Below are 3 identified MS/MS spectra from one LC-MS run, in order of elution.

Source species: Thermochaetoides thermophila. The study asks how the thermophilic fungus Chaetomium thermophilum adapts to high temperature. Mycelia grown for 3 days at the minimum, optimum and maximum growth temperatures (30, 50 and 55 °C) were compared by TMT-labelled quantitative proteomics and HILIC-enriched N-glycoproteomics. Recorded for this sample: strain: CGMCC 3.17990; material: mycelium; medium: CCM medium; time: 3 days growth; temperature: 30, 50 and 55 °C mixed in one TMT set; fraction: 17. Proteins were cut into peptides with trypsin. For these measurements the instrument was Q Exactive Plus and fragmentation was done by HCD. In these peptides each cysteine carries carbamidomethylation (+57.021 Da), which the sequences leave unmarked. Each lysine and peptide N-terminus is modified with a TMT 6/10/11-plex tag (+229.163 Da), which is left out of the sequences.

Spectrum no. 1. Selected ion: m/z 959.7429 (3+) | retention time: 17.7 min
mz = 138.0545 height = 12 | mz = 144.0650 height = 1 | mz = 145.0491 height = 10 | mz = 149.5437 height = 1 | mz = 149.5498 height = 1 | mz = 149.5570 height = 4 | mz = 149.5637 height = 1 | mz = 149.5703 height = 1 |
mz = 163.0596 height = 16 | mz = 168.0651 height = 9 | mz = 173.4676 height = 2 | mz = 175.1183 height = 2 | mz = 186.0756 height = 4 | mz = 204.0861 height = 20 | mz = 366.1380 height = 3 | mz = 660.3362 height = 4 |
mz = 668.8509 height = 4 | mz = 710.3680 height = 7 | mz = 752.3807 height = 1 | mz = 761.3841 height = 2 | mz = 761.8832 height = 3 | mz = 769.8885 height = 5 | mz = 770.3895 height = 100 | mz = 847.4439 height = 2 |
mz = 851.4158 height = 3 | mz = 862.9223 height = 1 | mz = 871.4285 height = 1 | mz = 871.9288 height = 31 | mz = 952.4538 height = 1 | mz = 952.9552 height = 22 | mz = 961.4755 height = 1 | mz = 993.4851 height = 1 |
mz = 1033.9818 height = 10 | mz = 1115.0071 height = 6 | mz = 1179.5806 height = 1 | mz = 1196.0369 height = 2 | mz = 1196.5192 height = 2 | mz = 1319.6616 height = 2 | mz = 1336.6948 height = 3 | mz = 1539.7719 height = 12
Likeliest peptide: N(HexNAc2Hex7)ASNAAFAWR
Probability: 90%
Other contenders: none found
What each peak is:
m/z 175.1183: y1+
m/z 993.4851: y9+
m/z 138.0545: HexNAc fragment oxonium
m/z 144.0650: HexNAc fragment oxonium
m/z 168.0651: HexNAc-2H2O oxonium
m/z 186.0756: HexNAc-H2O oxonium
m/z 204.0861: HexNAc oxonium
m/z 366.1380: HexHexNAc oxonium
m/z 668.8509: Y0++
m/z 770.3895: Y1++
m/z 871.9288: Y2++
m/z 952.9552: Y3++
m/z 1033.9818: Y4++
m/z 1115.0071: Y5++
m/z 1336.6948: Y0+
m/z 1539.7719: Y1+

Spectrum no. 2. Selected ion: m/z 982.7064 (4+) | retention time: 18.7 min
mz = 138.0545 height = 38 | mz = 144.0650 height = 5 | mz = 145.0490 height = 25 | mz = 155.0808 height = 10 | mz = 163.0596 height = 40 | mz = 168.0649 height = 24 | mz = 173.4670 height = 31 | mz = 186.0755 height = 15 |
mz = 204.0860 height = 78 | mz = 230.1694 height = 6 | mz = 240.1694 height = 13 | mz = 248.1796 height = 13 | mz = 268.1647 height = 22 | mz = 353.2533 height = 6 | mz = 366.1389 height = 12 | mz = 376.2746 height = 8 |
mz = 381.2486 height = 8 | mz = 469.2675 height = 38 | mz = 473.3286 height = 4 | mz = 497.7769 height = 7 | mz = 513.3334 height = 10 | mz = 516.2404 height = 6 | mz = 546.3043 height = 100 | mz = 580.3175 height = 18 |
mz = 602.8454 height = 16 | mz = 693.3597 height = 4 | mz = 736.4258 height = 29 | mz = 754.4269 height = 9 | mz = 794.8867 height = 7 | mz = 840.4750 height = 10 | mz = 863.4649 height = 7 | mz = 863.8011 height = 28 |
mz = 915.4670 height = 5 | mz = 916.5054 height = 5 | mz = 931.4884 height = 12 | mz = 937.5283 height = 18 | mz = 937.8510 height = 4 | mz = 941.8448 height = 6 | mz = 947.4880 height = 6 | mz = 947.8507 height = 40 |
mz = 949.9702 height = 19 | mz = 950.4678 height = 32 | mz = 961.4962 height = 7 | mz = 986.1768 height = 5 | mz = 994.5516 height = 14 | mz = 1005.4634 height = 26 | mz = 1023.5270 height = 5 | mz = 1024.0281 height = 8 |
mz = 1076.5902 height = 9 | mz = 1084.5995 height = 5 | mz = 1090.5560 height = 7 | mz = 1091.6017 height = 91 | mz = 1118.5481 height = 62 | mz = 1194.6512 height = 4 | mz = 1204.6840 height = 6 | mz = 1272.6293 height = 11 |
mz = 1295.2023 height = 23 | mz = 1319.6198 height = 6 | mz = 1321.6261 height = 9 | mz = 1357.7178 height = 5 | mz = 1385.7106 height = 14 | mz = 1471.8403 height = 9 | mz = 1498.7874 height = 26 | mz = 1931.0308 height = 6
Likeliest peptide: GNQSGEIPGILPGPPTEHK, glycosylated (about 1540 Da of glycan, composition uncertain), taking the precursor as the M+1 isotope peak
Probability: 90%
Other contenders: none found
What each peak is:
m/z 376.2746: y1+
m/z 513.3334: y2+
m/z 840.4750: y5+
m/z 937.5283: y6+
m/z 469.2675: y6++
m/z 994.5516: y7+
m/z 497.7769: y7++
m/z 1091.6017: y8+
m/z 546.3043: y8++
m/z 1204.6840: y9+
m/z 602.8454: y9++
m/z 1471.8403: y12+
m/z 736.4258: y12++
m/z 915.4670: b7+
m/z 138.0545: HexNAc fragment oxonium
m/z 144.0650: HexNAc fragment oxonium
m/z 168.0649: HexNAc-2H2O oxonium
m/z 186.0755: HexNAc-H2O oxonium
m/z 204.0860: HexNAc oxonium
m/z 366.1389: HexHexNAc oxonium
m/z 863.8011: Y1+++
m/z 931.4884: Y2+++
m/z 1295.2023: Y1++
m/z 155.0808: internal PG
m/z 268.1647: internal IPG
m/z 381.2486: internal IPGI
m/z 230.1694: cleaved tag

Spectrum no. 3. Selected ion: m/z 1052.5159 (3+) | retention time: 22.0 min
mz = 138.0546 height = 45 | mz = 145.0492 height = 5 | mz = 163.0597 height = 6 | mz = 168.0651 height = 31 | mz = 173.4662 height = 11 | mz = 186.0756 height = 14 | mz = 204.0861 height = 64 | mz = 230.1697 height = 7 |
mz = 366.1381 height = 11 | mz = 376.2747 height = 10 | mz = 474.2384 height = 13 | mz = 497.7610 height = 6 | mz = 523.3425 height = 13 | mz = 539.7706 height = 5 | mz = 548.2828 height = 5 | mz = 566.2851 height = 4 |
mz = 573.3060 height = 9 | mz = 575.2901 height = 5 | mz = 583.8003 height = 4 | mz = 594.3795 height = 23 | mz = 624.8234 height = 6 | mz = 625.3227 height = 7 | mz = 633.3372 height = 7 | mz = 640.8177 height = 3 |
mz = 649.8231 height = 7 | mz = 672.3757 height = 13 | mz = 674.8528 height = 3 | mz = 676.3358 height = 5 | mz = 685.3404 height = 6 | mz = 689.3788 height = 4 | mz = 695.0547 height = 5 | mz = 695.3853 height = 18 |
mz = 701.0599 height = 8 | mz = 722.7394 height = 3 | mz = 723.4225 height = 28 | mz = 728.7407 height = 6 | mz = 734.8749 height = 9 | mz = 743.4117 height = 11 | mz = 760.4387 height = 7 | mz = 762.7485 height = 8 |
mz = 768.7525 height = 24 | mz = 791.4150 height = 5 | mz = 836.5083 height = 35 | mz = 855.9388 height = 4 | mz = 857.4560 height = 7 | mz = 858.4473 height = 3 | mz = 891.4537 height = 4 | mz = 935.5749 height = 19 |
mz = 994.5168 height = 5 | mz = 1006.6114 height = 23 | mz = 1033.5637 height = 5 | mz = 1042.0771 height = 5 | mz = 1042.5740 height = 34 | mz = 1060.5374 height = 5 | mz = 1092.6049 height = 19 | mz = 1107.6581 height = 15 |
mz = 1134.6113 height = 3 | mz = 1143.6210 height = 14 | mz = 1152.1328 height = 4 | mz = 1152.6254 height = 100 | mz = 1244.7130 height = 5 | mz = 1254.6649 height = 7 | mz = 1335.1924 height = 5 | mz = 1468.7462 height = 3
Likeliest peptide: EDVVAN(HexNAc2Hex4)HTAVIEAFK
Probability: 90%
Other contenders: none found
What each peak is:
m/z 376.2747: y1+
m/z 523.3425: y2+
m/z 594.3795: y3+
m/z 723.4225: y4+
m/z 836.5083: y5+
m/z 935.5749: y6+
m/z 1006.6114: y7+
m/z 1107.6581: y8+
m/z 1244.7130: y9+
m/z 474.2384: b2+
m/z 573.3060: b3+
m/z 672.3757: b4+
m/z 743.4117: b5+
m/z 857.4560: b6+
m/z 994.5168: b7+
m/z 497.7610: b7++
m/z 548.2828: b8++
m/z 583.8003: b9++
m/z 633.3372: b10++
m/z 539.7706: b8-NH3++
m/z 575.2901: b9-NH3++
m/z 624.8234: b10-NH3++
m/z 138.0546: HexNAc fragment oxonium
m/z 168.0651: HexNAc-2H2O oxonium
m/z 186.0756: HexNAc-H2O oxonium
m/z 204.0861: HexNAc oxonium
m/z 366.1381: HexHexNAc oxonium
m/z 701.0599: Y0+++
m/z 768.7525: Y1+++
m/z 1152.6254: Y1++
m/z 1335.1924: Y3++
m/z 230.1697: cleaved tag
m/z 625.3227: b10-NH3++ iso1